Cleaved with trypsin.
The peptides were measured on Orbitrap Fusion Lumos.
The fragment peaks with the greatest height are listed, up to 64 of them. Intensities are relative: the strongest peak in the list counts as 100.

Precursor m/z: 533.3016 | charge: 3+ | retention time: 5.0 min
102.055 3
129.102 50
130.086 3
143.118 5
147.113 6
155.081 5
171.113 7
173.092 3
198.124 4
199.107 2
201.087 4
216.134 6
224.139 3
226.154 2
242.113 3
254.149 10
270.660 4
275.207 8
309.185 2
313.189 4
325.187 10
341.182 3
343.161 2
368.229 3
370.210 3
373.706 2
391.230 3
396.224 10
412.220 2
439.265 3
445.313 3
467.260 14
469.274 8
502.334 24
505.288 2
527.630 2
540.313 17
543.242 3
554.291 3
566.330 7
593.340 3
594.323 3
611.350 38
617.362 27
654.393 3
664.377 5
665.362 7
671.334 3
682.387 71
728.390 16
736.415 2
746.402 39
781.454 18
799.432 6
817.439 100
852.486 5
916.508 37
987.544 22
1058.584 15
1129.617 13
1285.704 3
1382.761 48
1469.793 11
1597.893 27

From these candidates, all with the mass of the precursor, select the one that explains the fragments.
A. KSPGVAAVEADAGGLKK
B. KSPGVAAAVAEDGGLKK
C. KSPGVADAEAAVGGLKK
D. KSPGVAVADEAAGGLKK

The answer is B. b and y ions matched: 17 for A, 27 for B, 15 for C and 15 for D.

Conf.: 0.99
Interpreted peaks: 102.055 immonium E, 129.102 y1-18, 130.086 y1-17, 143.118 int(VA-28), 147.113 y1, 155.081 int(PG), 171.113 int(VA), 173.092 int(AE-28), 198.124 b2-18, 199.107 b2-17, 201.087 int(AE), 216.134 b2, 242.113 int(SPG), 254.149 int(PGV), 270.660 b6^2, 275.207 y2, 309.185 y6^2, 313.189 b3, 325.187 int(PGVA), 341.182 int(SPGV), 343.161 int(DGGL), 370.210 b4, 373.706 y7^2, 391.230 b9^2, 396.224 int(PGVAA), 445.313 y4, 467.260 int(PGVAAA), 469.274 b5, 502.334 y5, 527.630 p-17^3, 540.313 b6, 593.340 b7-18, 594.323 b7-17, 611.350 b7, 617.362 y6, 654.393 a8, 664.377 b8-18, 665.362 b8-17, 682.387 b8, 728.390 y7-18, 746.402 y7, 781.454 b9, 799.432 y8-18, 817.439 y8, 852.486 b10, 916.508 y9, 987.544 y10, 1058.584 y11, 1129.617 y12, 1285.704 y14, 1382.761 y15, 1469.793 y16, 1597.893 p